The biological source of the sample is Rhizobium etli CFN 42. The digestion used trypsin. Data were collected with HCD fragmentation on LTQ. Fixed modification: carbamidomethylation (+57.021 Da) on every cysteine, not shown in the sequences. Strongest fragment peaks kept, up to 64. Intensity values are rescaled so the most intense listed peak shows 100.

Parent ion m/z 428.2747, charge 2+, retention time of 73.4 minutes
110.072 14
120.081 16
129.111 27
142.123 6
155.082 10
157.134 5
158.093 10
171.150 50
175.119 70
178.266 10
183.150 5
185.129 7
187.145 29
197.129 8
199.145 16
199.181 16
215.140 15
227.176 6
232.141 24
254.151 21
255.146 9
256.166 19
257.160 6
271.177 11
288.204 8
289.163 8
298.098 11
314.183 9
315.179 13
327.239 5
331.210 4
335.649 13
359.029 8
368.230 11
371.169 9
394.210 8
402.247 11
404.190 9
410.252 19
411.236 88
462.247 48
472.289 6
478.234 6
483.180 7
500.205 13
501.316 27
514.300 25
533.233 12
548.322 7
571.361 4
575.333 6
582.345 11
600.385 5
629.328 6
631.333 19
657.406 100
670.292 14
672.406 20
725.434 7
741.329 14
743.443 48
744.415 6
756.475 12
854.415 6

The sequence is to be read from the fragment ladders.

The precursor ion (m/z 428.2747, charge 2+) has a neutral mass of 854.535 Da.

We read the y series from the C-terminus, starting from water plus a proton (19.018):
y1 175.119: +156.101 = R
y2 232.141: +57.022 = G
y3 289.163: +57.022 = G
y4 402.247: +113.084 = L/I
y5 501.316: +99.069 = V
y6 600.385: +99.069 = V
y7 657.406: +57.021 = G
y8 756.475: +99.069 = V
End of the y ladder to MH+: 99.07 = V

b series, reading in from the N-terminus, initial value a proton (1.007):
b2 199.145: +198.138 = maybe V + V
b3 256.166: +57.021 = G

The peptide assignment is VVGVVLGGR, for which the calculated mass is 854.534 Da. These steps cannot tell L from I.

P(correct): 0.99
Peak annotations:
175.119,y1
232.141,y2
289.163,y3
402.247,y4
501.316,y5
600.385,y6
657.406,y7
756.475,y8
199.145,b2
256.166,b3
158.093,y1-NH3
171.150,a2